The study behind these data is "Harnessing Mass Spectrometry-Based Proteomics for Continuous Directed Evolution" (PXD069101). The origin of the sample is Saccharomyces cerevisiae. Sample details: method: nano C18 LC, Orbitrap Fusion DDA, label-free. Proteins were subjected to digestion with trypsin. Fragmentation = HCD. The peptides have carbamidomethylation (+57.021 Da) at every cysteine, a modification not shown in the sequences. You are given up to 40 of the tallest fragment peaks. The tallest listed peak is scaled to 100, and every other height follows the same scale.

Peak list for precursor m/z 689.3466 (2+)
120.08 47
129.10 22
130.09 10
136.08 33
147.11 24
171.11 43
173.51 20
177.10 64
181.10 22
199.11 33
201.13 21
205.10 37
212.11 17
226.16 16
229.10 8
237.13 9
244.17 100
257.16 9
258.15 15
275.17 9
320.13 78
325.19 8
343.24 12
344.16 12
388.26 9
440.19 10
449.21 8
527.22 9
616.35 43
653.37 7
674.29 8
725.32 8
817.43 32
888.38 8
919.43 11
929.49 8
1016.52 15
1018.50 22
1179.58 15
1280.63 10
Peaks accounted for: 147.11 -> y1 | 244.17 -> y2 | 343.24 -> y3 | 653.37 -> y5 | 1016.52 -> y8 | 1179.58 -> y9 | 1280.63 -> y10 | 199.11 -> b2 | 449.21 -> b4 | 725.32 -> b6 | 888.38 -> b7 | 129.10 -> y1-18 | 130.09 -> y1-17 | 226.16 -> y2-18 | 181.10 -> b2-18 | 344.16 -> b3-18 | 171.11 -> a2 | 440.19 -> internal FEY | 527.22 -> internal YSFE | 120.08 -> Imm-F | 136.08 -> Imm-Y
Possible sequences: {"PTYSFEYFVPK": "high, 99%"}
Mods: none | Formula: C69H92N12O18 | Calculated mass: 1376.6653 Da | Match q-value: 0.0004 | Source protein: Methylenetetrahydrofolate reductase 2 (MET13, P53128) | Taxon: Saccharomyces cerevisiae